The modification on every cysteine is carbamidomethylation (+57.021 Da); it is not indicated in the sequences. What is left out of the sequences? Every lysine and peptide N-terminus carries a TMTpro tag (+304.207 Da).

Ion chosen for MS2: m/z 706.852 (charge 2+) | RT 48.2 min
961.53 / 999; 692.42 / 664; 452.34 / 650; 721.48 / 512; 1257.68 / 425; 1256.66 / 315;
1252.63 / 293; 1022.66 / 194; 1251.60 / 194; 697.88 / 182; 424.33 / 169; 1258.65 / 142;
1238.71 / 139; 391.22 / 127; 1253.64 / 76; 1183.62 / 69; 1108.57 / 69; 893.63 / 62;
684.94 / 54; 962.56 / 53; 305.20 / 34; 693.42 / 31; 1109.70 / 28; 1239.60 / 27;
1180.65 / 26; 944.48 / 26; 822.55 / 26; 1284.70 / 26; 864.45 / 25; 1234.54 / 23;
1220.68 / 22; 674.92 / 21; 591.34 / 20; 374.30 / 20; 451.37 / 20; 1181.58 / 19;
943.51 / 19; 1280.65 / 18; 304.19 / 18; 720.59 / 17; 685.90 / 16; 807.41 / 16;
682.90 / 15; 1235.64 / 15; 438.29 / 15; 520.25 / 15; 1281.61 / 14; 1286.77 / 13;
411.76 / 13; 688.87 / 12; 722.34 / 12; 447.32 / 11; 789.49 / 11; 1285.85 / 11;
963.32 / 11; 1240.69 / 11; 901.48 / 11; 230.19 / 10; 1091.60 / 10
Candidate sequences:
1. FPGDTAESER [99%]
PTMs: only the fixed ones | Chemical formula: C54[13C]7H94N14[15N]2O22 | Share of listed intensity explained: 64% | Bond coverage: 7 of 9 | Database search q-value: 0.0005 | Measured neutral mass: 1411.689 Da | Residues the ladder does not order: G3-D4, S8-E9
Annotated peaks: y3 391.22; a1 424.33; b1 452.34; y5 591.34; y6 692.42; precursor-H2O++ 697.88; b4 721.48; b4 iso1 722.34; b5 822.55; y8 864.45; b6 893.63; y9-NH3 944.48; y9 961.53; y9 iso1 962.56; b7 1022.66; b9-H2O 1220.68; b9 1238.71; b9 iso1 1239.60

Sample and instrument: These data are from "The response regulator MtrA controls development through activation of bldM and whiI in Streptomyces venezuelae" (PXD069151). Origin (species): Streptomyces venezuelae. Sample conditions: strain: NRRL B-65442; material: mycelium from agar colonies; time: 5 days; mixed channels: wild type and mtrA deletion, each on MYM agar and R2YE agar; genome: NZ_CP018074.1. enzyme=trypsin. Peptides were fragmented with CID and the spectra were recorded on Orbitrap Eclipse. Fragment tolerance: 0.5 m/z.